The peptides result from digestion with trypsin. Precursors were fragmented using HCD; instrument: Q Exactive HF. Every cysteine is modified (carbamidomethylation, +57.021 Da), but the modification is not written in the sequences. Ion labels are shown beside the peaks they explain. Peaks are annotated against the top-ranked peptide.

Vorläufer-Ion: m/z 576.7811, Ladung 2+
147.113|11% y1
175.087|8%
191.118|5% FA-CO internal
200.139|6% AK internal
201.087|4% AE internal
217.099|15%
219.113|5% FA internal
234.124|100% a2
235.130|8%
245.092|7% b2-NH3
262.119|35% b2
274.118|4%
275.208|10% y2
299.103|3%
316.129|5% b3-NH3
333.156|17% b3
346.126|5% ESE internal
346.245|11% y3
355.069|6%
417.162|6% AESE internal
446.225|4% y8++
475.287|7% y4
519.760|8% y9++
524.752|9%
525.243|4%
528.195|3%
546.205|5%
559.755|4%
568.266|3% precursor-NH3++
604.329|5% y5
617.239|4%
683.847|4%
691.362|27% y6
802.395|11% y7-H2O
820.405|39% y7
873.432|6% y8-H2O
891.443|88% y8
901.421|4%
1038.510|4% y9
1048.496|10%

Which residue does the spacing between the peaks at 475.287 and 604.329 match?
The residue mass of glutamate (E) is 129.043, which matches the gap of 129.042.

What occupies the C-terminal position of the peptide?
Lysine [K].

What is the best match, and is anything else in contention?
NFAESEEAKK
Confidence: 0.99